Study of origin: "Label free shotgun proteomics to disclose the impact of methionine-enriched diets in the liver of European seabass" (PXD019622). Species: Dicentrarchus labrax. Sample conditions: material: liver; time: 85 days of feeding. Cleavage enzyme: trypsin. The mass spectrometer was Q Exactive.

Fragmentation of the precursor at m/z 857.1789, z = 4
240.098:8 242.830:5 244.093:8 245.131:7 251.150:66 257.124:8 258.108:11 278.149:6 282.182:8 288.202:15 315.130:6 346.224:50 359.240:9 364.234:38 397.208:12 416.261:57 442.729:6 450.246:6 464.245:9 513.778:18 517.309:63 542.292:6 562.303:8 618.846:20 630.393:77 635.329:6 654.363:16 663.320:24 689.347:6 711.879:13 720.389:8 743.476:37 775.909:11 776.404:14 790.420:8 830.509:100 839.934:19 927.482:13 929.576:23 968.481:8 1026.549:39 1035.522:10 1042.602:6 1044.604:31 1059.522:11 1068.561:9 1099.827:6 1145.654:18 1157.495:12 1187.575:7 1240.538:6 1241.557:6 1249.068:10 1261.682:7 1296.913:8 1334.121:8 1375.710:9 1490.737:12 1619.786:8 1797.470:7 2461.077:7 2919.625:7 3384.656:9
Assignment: HLLPGGQSHVPLADQQQEDDDTDVSLITGALR - 99%
Backbone bonds with an ion: 24 of 31
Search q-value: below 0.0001
Protein: 2-(3-amino-3-carboxypropyl)histidine synthase subunit 2 (DPH2, E6ZI97)
Position in protein: 388-419
Organism: Dicentrarchus labrax
Order not shown by the fragments: H1-L2, P4-S8, L31-R32
Matched peaks:
240.098 8 internal QE-H2O
242.830 5 n/a
244.093 8 internal DQ
245.131 7 n/a
251.150 66 b2
257.124 8 internal QQ
258.108 11 internal QE
278.149 6 n/a
282.182 8 internal PLA
288.202 15 y2
315.130 6 internal ADQ
346.224 50 b3-H2O
359.240 9 y3
364.234 38 b3
397.208 12 internal PLAD
416.261 57 y4
442.729 6 n/a
450.246 6 n/a
464.245 9 b9 2+
513.778 18 b10 2+
517.309 63 y5
542.292 6 n/a
562.303 8 b11 2+
618.846 20 b12 2+
630.393 77 y6
635.329 6 n/a
654.363 16 b13 2+
663.320 24 n/a
689.347 6 n/a
711.879 13 b14 2+
720.389 8 n/a
743.476 37 y7
775.909 11 b15 2+
776.404 14 b15 2+ 13C
790.420 8 b8
830.509 100 y8
839.934 19 b16 2+
927.482 13 b9
929.576 23 y9
968.481 8 b18 2+
1026.549 39 b10
1035.522 10 n/a
1042.602 6 n/a
1044.604 31 y10
1059.522 11 n/a
1068.561 9 n/a
1099.827 6 n/a
1145.654 18 y11
1157.495 12 n/a
1187.575 7 n/a
1240.538 6 n/a
1241.557 6 n/a
1249.068 10 b23 2+
1261.682 7 n/a
1296.913 8 n/a
1334.121 8 n/a
1375.710 9 y13
1490.737 12 y14
1619.786 8 y15
1797.470 7 n/a
2461.077 7 n/a
2919.625 7 n/a
3384.656 9 n/a